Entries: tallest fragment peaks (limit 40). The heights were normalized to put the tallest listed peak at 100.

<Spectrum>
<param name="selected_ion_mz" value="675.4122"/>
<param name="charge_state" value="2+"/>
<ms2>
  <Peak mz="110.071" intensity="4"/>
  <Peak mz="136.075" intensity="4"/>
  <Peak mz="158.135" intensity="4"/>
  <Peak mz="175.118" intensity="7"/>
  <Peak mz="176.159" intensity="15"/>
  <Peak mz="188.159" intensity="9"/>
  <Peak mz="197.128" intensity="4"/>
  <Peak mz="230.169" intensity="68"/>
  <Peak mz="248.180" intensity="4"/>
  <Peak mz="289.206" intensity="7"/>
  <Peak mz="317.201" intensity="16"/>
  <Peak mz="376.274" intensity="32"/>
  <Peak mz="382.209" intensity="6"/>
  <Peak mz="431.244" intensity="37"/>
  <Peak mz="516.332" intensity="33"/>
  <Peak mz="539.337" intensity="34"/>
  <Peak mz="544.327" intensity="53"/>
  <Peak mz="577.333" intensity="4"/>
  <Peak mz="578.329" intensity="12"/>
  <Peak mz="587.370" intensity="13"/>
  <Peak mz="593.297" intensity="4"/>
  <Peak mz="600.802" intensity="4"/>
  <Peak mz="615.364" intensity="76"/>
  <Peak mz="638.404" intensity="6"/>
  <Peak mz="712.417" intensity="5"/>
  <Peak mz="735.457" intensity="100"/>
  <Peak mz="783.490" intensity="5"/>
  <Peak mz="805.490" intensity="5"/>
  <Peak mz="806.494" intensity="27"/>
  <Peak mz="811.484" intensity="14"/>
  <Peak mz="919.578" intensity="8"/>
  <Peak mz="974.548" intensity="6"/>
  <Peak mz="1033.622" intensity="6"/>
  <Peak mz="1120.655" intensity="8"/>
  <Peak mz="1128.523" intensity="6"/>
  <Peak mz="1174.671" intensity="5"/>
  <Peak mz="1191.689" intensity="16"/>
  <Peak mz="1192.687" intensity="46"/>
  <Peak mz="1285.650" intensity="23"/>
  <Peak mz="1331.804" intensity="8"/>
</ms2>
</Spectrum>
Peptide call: [TMT6plex]-SNLAPVYK[TMT6plex], probability 99%
Modifications: a TMT 6/10/11-plex tag on the N-terminus and a TMT 6/10/11-plex tag on K8
Molecular formula: C57[13C]8H106N12[15N]2O16
Precursor error: -1.6 ppm
Matched intensity: 75%
Cleavages seen: 7 of 7
Protein: Failed axon connections homolog (NEMVEDRAFT_v1g98829, A7RZI7)
Organism: Nematostella vectensis
Peptide ends: one end was not made by the enzyme
Fragment matches: 136.075 Y immonium, 197.128 internal PV, 230.169 intact tag, 289.206 a1+, 317.201 b1+, 376.274 y1+, 431.244 b2+, 516.332 a3+, 539.337 y2+, 544.327 b3+, 587.370 a4+, 615.364 b4+, 638.404 y3+, 712.417 b5+, 735.457 y4+, 783.490 a6+, 806.494 y5+, 811.484 b6+, 919.578 y6+, 974.548 b7+, 1033.622 y7+

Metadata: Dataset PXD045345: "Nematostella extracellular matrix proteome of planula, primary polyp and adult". Biological source: Nematostella vectensis. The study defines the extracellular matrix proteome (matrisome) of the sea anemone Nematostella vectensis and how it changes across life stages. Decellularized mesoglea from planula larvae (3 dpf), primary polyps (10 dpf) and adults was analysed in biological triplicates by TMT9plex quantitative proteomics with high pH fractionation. The sample: material: decellularized mesoglea (extracellular matrix). Proteins were proteolysed with trypsin. Spectra from Q Exactive.